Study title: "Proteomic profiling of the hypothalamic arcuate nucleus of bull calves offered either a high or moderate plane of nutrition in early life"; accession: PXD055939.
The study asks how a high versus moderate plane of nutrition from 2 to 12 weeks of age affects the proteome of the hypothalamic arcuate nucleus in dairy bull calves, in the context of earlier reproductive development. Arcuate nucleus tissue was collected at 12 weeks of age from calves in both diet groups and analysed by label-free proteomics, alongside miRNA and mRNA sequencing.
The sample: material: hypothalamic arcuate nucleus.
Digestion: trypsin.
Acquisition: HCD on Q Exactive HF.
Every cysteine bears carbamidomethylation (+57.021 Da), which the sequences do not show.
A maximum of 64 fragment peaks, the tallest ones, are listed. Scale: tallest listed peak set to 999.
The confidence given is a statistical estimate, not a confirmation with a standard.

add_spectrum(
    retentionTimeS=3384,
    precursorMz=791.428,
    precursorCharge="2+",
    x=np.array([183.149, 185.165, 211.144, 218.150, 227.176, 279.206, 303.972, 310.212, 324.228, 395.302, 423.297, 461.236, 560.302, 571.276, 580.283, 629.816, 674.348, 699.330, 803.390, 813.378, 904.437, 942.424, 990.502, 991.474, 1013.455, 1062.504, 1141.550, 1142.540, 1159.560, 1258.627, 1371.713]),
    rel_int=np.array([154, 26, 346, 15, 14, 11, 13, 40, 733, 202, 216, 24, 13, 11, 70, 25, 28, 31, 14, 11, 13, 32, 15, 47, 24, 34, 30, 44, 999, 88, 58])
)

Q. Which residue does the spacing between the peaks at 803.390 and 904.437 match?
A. The difference is 101.047, which corresponds to threonine (T), residue mass 101.048.

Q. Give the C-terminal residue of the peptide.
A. It is lysine (K).

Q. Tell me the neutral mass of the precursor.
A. By the relation M = (m/z − 1.00728) × 2, M is 1580.841 Da.

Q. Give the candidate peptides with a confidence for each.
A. PLLVPASTENVNEAK
Estimated confidence: 99%

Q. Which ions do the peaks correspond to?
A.
218.150  y2
461.236  y4
560.302  y5
674.348  y6
803.390  y7
904.437  y8
991.474  y9
1062.504  y10
1159.560  y11
580.283  y11^2
1258.627  y12
629.816  y12^2
1371.713  y13
211.144  b2
324.228  b3
423.297  b4
1141.550  y11-H2O
1142.540  y11-NH3
571.276  y11-H2O^2
183.149  a2
395.302  a4
227.176  int. LL
310.212  int. LVP

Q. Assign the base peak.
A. m/z 1159.560 is y11: the last 11 residues (PASTENVNEAK), charge 1+.

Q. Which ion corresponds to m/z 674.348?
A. You are looking at y6 at m/z 674.348, which corresponds to the last 6 residues (NVNEAK), charge 1+.

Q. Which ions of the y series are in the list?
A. y2, y4, y5, y6, y7, y8, y9, y10, y11, y12 and y13.